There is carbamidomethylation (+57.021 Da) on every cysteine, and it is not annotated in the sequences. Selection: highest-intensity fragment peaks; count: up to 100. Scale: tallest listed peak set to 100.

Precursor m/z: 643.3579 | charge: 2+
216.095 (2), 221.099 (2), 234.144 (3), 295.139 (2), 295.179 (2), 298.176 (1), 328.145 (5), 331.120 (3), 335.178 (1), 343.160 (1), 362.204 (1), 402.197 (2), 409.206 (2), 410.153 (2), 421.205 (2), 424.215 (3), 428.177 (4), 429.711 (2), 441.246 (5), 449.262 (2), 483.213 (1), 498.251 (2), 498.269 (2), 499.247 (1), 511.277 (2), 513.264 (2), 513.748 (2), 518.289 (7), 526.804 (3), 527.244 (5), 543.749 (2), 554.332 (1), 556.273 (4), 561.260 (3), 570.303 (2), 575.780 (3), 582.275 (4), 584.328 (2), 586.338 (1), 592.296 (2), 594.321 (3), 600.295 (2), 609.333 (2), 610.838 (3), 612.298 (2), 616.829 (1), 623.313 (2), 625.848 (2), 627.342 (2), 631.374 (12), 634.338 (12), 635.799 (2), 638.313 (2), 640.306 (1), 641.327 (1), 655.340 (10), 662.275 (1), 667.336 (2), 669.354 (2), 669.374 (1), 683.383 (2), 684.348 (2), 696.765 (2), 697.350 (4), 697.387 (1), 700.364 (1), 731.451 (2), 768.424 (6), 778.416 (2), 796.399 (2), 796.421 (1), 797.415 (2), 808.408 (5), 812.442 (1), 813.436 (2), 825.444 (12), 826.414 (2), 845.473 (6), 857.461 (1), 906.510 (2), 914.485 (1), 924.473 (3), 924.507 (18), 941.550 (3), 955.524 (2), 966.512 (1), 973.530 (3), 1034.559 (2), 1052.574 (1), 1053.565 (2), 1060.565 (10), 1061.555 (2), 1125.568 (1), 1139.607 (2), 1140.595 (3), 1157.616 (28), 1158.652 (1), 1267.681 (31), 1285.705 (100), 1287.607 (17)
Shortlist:
#1 KPSQDVLGVQSK	near certain
Modifications: none
Formula: C55H96N16O19
Precursor mass error: -2.0 ppm
Neutral mass: 1284.701 Da
Labelled peaks: 1285.705 [p]; 1157.616 [y11]; 924.507 [b9]; 631.374 [y6]; 825.444 [b8]; 1060.565 [y10]; 655.340 [b6]; 518.289 [y5]; 845.473 [y8]; 768.424 [b7]; 808.408 [b8-NH3]; 441.246 [b4]; 527.244 [PSQDV internal]; 556.273 [b5]; 428.177 [PSQD internal]; 973.530 [y9]; 234.144 [y2]; 424.215 [b4-NH3]; 1140.595 [y11-NH3]; 570.303 [b11++]; 627.342 [a6]; 638.313 [b6-NH3]; 906.510 [b9-H2O]; 1139.607 [b11]; 955.524 [y9-H2O]; 295.179 [b3-H2O]; 1034.559 [b10-H2O]; 362.204 [y3]; 1052.574 [b10]; 343.160 [QDV internal]

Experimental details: Protease used: trypsin. Acquisition instrument: timsTOF Pro.